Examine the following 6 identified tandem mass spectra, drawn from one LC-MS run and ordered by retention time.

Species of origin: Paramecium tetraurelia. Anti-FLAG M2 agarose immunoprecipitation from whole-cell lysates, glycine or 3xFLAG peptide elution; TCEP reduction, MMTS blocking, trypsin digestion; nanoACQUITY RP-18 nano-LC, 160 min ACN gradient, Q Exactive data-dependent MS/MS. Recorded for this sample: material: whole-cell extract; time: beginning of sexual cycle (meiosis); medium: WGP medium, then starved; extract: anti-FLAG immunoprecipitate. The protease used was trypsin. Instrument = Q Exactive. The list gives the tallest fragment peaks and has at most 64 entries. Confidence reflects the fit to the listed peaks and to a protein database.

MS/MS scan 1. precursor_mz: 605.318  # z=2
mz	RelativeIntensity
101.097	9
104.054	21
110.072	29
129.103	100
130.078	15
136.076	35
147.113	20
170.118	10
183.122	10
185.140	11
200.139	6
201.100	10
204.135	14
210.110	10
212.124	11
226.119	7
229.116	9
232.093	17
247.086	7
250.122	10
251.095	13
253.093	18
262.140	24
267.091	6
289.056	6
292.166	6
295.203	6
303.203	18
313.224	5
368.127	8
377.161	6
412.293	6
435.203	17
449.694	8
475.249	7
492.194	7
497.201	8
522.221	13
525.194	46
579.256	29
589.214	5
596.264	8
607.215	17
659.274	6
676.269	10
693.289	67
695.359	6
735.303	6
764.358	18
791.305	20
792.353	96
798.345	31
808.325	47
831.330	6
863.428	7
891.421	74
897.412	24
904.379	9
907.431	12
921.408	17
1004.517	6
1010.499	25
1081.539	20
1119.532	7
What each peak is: y1-H2O (129.103), immonium Y (136.076), y1 (147.113), b2 (200.139), y2 (204.135), y3 (303.203), b3 (313.224), b4 (412.293), y5 (475.249), y8 (798.345), y9 (897.412), b9 (907.431), y10 (1010.499), y11 (1081.539)
ID: KALVCGYGDVGK
Chance of being right: 99%
Mods: none
Calculated mass: 1208.6223 Da
Explained intensity: 28%
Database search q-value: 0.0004
Stretches of unproven order: C5-Y7, G8-D9

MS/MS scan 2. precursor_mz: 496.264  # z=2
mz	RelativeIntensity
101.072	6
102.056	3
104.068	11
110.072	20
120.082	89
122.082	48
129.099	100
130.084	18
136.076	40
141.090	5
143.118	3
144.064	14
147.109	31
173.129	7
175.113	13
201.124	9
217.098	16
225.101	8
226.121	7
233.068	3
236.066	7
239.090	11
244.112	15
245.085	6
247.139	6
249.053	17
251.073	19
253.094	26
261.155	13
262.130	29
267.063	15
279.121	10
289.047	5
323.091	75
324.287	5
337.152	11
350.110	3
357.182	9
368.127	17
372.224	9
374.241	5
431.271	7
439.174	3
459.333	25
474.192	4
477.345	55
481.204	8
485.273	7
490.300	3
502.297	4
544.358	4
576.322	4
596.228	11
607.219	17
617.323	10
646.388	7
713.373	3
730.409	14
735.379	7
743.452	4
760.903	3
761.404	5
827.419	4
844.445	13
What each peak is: immonium Q (101.072), immonium F (120.082), y1-NH3 (130.084), b2-H2O (244.112), y2 (261.155), y3 (374.241), y4-NH3 (485.273), y4 (502.297), y5 (617.323), y6 (730.409), y7 (844.445)
ID: FNLDQLNK
Chance of being right: 99%
Mods: none
Calculated mass: 990.5134 Da
Explained intensity: 20%
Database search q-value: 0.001
Stretches of unproven order: N7-K8

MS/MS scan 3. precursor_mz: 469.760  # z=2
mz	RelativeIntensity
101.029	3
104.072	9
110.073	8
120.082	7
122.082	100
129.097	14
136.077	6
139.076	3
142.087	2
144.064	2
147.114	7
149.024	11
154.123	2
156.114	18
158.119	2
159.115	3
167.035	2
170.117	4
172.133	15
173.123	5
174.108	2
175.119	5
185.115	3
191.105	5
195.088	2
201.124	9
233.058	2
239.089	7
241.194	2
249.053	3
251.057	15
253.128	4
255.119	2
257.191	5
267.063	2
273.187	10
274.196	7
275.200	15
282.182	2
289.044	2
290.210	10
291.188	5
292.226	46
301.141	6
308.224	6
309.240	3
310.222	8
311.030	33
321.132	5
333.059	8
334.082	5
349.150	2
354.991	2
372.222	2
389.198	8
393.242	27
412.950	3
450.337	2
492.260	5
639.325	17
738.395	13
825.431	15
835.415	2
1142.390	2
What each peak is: immonium F (120.082), y1 (175.119), b2 (201.124), b3-H2O (282.182), y3-NH3 (372.222), y4 (492.260), y5 (639.325), y6 (738.395), y7 (825.431)
ID: ISVFCTIR
Chance of being right: 90%
Mods: none
Calculated mass: 937.5055 Da
Explained intensity: 13%
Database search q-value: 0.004
Stretches of unproven order: C5-I7

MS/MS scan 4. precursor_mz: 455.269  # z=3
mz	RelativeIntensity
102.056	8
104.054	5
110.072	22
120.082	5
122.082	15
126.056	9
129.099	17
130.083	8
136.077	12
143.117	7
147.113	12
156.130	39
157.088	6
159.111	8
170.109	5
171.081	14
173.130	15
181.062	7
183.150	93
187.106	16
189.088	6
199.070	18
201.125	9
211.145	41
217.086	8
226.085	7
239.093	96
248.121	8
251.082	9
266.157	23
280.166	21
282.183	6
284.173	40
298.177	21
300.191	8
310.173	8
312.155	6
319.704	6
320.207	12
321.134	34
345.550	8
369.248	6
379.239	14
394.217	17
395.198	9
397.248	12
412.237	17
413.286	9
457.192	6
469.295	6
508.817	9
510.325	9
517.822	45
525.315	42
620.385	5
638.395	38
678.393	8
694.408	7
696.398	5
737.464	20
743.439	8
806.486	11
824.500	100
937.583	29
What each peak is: a1 (102.056), immonium H (110.072), y1 (147.113), a2 (189.088), b2-H2O (199.070), b2 (217.086), int SIP-H2O (280.166), int LSV-H2O (282.183), y2 (284.173), int SIP (298.177), int LSV (300.191), b3-H2O (312.155), y5++ (319.704), y9+++ (345.550), y3-H2O (394.217), y3-NH3 (395.198), int PLSV (397.248), y3 (412.237), y8++ (469.295), y9-H2O++ (508.817), y9++ (517.822), y4 (525.315), y5 (638.395), y6 (737.464), y7-H2O (806.486), y7 (824.500), y8 (937.583)
ID: ESIPLSVILQHK
Chance of being right: 99%
Mods: none
Calculated mass: 1362.7871 Da
Explained intensity: 47%
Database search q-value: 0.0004
Stretches of unproven order: E1-S2

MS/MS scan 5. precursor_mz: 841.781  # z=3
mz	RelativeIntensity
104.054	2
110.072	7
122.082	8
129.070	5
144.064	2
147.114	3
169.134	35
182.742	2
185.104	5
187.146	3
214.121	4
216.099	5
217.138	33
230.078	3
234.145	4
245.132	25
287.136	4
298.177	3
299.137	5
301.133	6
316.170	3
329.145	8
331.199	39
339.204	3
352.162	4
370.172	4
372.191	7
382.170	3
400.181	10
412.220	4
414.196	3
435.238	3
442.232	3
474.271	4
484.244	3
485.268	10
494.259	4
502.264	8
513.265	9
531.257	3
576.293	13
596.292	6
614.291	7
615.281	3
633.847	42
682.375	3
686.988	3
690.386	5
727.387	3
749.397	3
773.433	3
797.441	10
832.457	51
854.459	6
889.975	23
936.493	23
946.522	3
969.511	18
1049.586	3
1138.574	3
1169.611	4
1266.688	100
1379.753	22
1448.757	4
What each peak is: immonium M (104.054), immonium H (110.072), y1 (147.114), int GGV (214.121), int NT (216.099), a2 (217.138), int DGG (230.078), y2 (234.145), b2 (245.132), int ANT (287.136), int LPS (298.177), b3 (316.170), int DGGV (329.145), y3 (331.199), int PQL (339.204), int PSIH (435.238), y8++ (485.268), y4 (494.259), int PQLY (502.264), b5 (531.257), b6-H2O (614.291), b6-NH3 (615.281), y11++ (633.847), y12++ (690.386), b7-H2O (727.387), y7 (832.457), y16++ (854.459), y17++ (889.975), y18++ (946.522), y8 (969.511), y11 (1266.688), y12 (1379.753)
ID: LMANTTIADGGVLPSIHPQLYPSK
Chance of being right: 99%
Mods: none
Calculated mass: 2522.3203 Da
Explained intensity: 69%
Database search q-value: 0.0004
Stretches of unproven order: L1-M2, N4-T5, D9-V12, P14-I16, P18-L20

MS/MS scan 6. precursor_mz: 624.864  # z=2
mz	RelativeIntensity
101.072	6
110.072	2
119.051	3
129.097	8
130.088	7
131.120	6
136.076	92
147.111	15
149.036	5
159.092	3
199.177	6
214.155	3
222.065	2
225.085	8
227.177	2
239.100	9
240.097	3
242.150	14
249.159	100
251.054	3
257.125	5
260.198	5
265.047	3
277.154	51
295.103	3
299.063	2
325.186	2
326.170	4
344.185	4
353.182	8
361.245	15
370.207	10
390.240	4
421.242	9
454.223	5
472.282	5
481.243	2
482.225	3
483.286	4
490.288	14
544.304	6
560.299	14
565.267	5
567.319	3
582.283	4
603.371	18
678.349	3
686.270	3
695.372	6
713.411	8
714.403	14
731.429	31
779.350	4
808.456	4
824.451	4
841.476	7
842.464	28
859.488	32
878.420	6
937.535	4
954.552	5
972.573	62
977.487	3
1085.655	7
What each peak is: immonium Q (101.072), y1-NH3 (130.088), immonium Y (136.076), y1 (147.111), int LQ-CO (214.155), int LL (227.177), int LQ (242.150), a2 (249.159), int QQ (257.125), y2 (260.198), b2 (277.154), y3 (361.245), int LQQ (370.207), b3 (390.240), y7-H2O++ (421.242), y4 (490.288), y5 (603.371), y6-NH3 (714.403), y6 (731.429), y7-H2O (841.476), y7-NH3 (842.464), y7 (859.488), y8 (972.573), y9 (1085.655)
ID: YLLQQLETIK
Chance of being right: 99%
Mods: none
Calculated mass: 1247.7125 Da
Explained intensity: 75%
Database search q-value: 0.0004
Stretches of unproven order: none